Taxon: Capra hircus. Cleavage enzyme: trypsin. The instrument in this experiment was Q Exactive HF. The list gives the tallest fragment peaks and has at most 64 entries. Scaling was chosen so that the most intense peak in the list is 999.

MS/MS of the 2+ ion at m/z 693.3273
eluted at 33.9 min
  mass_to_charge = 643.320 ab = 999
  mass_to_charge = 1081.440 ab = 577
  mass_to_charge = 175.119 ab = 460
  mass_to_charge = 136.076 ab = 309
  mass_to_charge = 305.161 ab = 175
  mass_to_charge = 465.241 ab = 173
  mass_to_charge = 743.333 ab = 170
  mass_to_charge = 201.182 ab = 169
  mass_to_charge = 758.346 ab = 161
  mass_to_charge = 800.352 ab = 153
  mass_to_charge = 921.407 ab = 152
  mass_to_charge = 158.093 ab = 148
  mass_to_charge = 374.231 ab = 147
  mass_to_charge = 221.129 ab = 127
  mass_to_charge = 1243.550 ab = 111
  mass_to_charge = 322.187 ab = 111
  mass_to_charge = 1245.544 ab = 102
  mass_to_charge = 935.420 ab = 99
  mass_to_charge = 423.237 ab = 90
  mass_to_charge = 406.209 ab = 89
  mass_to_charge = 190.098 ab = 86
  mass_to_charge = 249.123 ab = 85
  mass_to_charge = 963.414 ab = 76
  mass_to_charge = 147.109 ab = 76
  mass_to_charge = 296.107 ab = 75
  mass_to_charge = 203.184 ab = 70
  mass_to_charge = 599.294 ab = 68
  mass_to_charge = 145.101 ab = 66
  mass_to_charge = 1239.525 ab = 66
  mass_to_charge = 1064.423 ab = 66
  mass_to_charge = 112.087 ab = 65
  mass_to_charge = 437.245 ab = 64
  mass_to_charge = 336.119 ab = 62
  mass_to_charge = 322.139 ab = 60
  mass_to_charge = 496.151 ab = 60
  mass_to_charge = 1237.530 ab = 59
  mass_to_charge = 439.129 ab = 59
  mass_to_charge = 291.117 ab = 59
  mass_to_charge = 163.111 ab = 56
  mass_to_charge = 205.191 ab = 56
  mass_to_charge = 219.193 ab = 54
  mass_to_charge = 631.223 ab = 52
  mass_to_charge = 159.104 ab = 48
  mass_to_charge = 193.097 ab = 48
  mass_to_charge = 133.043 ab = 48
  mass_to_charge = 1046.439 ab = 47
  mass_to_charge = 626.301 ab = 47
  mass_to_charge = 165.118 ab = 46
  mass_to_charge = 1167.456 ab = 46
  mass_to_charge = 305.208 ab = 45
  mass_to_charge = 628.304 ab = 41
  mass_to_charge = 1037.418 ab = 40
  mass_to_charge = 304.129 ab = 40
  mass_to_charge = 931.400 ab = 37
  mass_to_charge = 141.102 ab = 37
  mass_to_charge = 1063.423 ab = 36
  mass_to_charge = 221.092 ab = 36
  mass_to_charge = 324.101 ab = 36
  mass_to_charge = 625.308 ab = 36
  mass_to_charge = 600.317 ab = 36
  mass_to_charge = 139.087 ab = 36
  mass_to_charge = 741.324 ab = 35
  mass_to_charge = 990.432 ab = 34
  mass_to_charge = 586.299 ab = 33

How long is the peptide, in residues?
The peptide is 8 residues long.

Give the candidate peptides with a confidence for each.
(itraq8)-C(cam)YDGYTFR 0.99

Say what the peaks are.
112.087 -> imm R-NH3, 133.043 -> imm C(cam), 136.076 -> imm Y, 158.093 -> y1-NH3, 175.119 -> y1, 193.097 -> int. GY-CO, 221.092 -> int. GY, 221.129 -> int. TF-CO, 249.123 -> int. TF, 304.129 -> int. GYT-H2O, 305.161 -> y2-NH3, 322.139 -> int. GYT, 322.187 -> y2, 336.119 -> int. YDG, 406.209 -> y3-NH3, 423.237 -> y3, 437.245 -> a1, 465.241 -> b1, 586.299 -> y4, 600.317 -> a2, 625.308 -> y5-H2O, 626.301 -> y5-NH3, 628.304 -> b2, 643.320 -> y5, 741.324 -> y6-NH3, 743.333 -> b3, 758.346 -> y6, 800.352 -> b4, 921.407 -> y7, 935.420 -> a5, 963.414 -> b5, 1046.439 -> b6-H2O